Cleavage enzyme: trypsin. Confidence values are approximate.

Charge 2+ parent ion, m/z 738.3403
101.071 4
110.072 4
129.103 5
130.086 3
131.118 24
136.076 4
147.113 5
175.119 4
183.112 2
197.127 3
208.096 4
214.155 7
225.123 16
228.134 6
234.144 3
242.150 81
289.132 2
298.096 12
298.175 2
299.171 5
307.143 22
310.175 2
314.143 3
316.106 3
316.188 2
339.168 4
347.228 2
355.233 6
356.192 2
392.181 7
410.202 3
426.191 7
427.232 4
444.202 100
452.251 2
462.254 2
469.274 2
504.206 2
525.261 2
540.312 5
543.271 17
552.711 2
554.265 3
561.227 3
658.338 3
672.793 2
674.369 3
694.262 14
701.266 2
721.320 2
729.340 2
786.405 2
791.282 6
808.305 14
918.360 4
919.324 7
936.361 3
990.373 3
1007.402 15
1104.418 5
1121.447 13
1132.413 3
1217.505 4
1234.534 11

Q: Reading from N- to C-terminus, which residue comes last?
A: Lysine (K).

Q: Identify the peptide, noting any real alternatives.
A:
1) LQINAQNC(triox)VHC(cam)K (0.90)

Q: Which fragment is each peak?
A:
ion	m/z
y1	147.113
y2	307.143
y3	444.202
y4	543.271
y5	694.262
y6	808.305
y7	936.361
y8	1007.402
y8^2+	504.206
y9	1121.447
y9^2+	561.227
y10	1234.534
b2	242.150
b3	355.233
b4	469.274
b5	540.312
y1-H2O	129.103
y1-NH3	130.086
y2-H2O	289.132
y3-H2O	426.191
y4-H2O	525.261
y6-NH3	791.282
y8-NH3	990.373
y9-NH3	1104.418
y9-NH3^2+	552.711
y10-NH3	1217.505
b2-NH3	225.123
b4-NH3	452.251
a2	214.155
prec-H2O^2+	729.340
int. IN	228.134
int. HC(cam)	298.096
int. INA	299.171
int. NAQ	314.143
int. QIN	356.192
int. QINA	427.232
imm. Q	101.071
imm. H	110.072

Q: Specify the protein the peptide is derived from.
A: Electron transfer flavoprotein-ubiquinone oxidoreductase, mitochondrial (Etfdh, Q921G7), residues 578 to 589.

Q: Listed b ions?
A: b2, b3, b4 and b5.

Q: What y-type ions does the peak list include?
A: y1, y2, y3, y4, y5, y6, y7, y8, y9 and y10.